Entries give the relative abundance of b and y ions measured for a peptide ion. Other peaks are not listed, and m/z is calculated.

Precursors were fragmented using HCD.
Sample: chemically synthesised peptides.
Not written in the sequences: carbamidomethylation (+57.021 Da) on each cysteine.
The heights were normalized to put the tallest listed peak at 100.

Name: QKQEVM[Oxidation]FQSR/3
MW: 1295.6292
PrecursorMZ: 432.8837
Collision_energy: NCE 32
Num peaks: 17
175.119 23 y1
257.161 4 b2
262.151 41 y2
269.143 3 y4(2+)
307.169 1 b5(2+)
342.660 3 y5(2+)
385.219 4 b3
390.210 52 y3
392.195 1 y6(2+)
514.262 5 b4
537.278 100 y4
584.793 3 y9(2+)
613.330 3 b5
684.313 27 y5
783.382 2 y6
912.424 3 y7
1040.483 2 y8

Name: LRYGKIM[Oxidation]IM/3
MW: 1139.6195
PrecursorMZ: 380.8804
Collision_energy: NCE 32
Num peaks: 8
150.058 100 y1
270.192 21 b2
309.690 6 b5(2+)
366.232 30 b6(2+)
439.749 37 b7(2+)
490.277 19 b4
618.372 41 b5
731.456 17 b6

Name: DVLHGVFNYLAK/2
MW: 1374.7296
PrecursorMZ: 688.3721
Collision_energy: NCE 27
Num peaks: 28
147.113 11 y1
215.103 19 b2
218.150 18 y2
328.187 4 b3
331.234 6 y3
378.208 2 y6(2+)
441.727 2 b8(2+)
465.246 27 b4
494.297 3 y4
522.267 9 b5
523.259 8 b9(2+)
524.782 100 y9(2+)
579.801 2 b10(2+)
581.324 46 y10(2+)
608.340 4 y5
615.319 1 b11(2+)
621.336 11 b6
630.859 11 y11(2+)
755.409 15 y6
768.404 4 b7
854.477 8 y7
882.447 9 b8
911.499 66 y8
1045.510 17 b9
1048.557 25 y9
1158.594 12 b10
1161.641 4 y10
1229.631 11 b11

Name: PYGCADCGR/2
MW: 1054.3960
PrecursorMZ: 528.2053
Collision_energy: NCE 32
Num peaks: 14
175.119 3 y1
232.140 1 y2
261.123 13 b2
318.145 7 b3
369.637 4 y6(2+)
392.171 21 y3
478.175 2 b4
479.679 4 y8(2+)
507.198 6 y4
578.235 12 y5
664.240 2 b6
738.266 13 y6
795.287 100 y7
958.351 65 y8

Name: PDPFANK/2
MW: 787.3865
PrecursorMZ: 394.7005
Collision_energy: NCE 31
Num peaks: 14
147.113 8 y1
213.087 57 b2
240.134 1 y4(2+)
261.156 19 y2
288.661 28 y5(2+)
310.140 2 b3
332.193 28 y3
346.174 1 y6(2+)
457.208 3 b4
479.261 19 y4
528.245 2 b5
576.314 100 y5
642.288 1 b6
691.341 17 y6

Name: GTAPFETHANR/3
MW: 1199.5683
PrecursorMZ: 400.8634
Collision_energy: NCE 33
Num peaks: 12
159.076 27 b2
175.119 100 y1
289.162 7 y2
299.656 9 y5(2+)
360.199 34 y3
364.178 8 y6(2+)
437.712 35 y7(2+)
486.238 23 y8(2+)
497.258 30 y4
598.306 50 y5
727.348 64 y6
874.417 52 y7

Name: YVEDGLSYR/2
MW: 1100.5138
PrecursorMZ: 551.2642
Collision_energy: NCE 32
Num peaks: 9
175.119 8 y1
263.139 14 b2
338.182 2 y2
425.214 11 y3
538.298 4 y4
595.320 27 y5
710.347 25 y6
839.389 100 y7
938.458 13 y8

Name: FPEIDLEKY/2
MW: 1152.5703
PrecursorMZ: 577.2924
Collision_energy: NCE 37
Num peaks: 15
182.081 35 y1
245.128 38 b2
310.176 100 y2
374.171 36 b3
439.219 21 y3
487.255 4 b4
503.758 51 y8(2+)
552.303 22 y4
602.282 23 b5
667.330 33 y5
715.366 6 b6
780.414 42 y6
844.409 5 b7
909.456 40 y7
1006.509 20 y8

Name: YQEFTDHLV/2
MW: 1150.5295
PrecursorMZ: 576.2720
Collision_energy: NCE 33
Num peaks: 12
118.086 3 y1
231.170 13 y2
292.129 100 b2
368.229 54 y3
421.172 24 b3
461.190 8 b7(2+)
483.256 20 y4
584.304 28 y5
731.372 41 y6
860.415 88 y7
921.374 7 b7
988.473 11 y8

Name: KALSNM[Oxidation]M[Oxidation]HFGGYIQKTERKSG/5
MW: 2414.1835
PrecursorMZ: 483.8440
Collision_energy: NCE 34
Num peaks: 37
163.071 44 y2
200.139 11 b2
224.137 7 y4(2+)
269.156 3 y7(3+)
291.166 4 y3
313.223 15 b3
331.171 4 b6(2+)
339.182 10 y6(2+)
349.537 8 y9(3+)
403.230 41 y7(2+)
403.891 6 y10(3+)
422.898 4 y11(3+)
441.905 3 y12(3+)
447.267 11 y4
467.259 44 y8(2+)
473.218 8 b8(2+)
490.928 10 y13(3+)
514.298 7 b5
523.801 36 y9(2+)
536.615 15 y14(3+)
575.263 8 b10(2+)
576.310 100 y5
580.285 4 b15(3+)
585.626 8 y15(3+)
603.773 21 b11(2+)
605.333 11 y10(2+)
633.844 7 y11(2+)
634.638 5 y16(3+)
661.334 8 b6
662.354 29 y12(2+)
677.358 44 y6
685.305 9 b12(2+)
701.663 14 y18(3+)
735.889 15 y13(2+)
804.418 7 y14(2+)
805.453 20 y7
933.511 6 y8